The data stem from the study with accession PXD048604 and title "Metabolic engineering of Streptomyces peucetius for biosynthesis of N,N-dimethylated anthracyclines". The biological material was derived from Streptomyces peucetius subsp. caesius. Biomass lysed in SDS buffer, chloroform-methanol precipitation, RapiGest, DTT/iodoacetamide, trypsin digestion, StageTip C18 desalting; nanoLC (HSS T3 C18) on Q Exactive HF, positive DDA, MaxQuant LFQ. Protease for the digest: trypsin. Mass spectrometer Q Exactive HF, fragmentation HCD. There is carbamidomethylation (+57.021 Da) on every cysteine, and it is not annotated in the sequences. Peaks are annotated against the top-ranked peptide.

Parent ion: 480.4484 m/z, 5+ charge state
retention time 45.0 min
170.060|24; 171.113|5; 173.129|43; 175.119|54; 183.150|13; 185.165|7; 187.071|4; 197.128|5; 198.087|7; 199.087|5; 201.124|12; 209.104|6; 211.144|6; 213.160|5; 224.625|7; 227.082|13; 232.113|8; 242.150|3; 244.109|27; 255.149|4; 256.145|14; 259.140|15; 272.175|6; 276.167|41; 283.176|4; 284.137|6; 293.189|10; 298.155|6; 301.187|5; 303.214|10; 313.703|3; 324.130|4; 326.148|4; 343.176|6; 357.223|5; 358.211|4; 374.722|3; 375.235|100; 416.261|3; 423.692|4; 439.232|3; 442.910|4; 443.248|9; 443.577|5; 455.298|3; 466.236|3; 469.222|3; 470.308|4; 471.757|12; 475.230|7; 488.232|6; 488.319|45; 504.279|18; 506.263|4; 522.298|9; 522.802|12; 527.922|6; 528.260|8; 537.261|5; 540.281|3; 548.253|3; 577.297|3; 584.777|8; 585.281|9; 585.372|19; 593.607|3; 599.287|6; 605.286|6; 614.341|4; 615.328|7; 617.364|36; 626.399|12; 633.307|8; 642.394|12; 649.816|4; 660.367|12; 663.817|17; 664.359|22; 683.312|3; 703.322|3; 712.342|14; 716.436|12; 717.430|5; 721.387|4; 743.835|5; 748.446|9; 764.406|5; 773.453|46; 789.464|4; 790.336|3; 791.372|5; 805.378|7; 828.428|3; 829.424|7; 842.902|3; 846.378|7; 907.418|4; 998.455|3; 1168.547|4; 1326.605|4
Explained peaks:
175.119 → y1 +R
276.167 → y2 +T
375.235 → y3 +V
488.319 → y4 +L
585.372 → y5 +P
293.189 → y5++
642.394 → y6 +G
789.464 → y7 +F
599.287 → b12++
1326.605 → b13 +E
663.817 → b13++
712.342 → b14++ +P
475.230 → b14+++
805.378 → b15++ +W
537.261 → b15+++
907.418 → b17++ +FG
605.286 → b17+++
259.140 → y2-NH3
357.223 → y3-H2O
358.211 → y3-NH3
470.308 → y4-H2O
198.087 → b3-H2O
703.322 → b14-H2O++
242.150 → int(GIA)
324.130 → int(HEG)
488.232 → int(PWFG)
585.281 → int(PWFGP)
Suggested sequence: GTGIAHSIHEGHEPWFGPLVTR (confidence 0.90)
Modifications: none
Calculated mass: 2397.1978 Da
Precursor mass error: +3.2 ppm
Matched intensity: 40%
Bonds covered: 10 of 21
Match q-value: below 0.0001
Neutral mass: 2397.206 Da
Order not shown by the fragments: G1-H12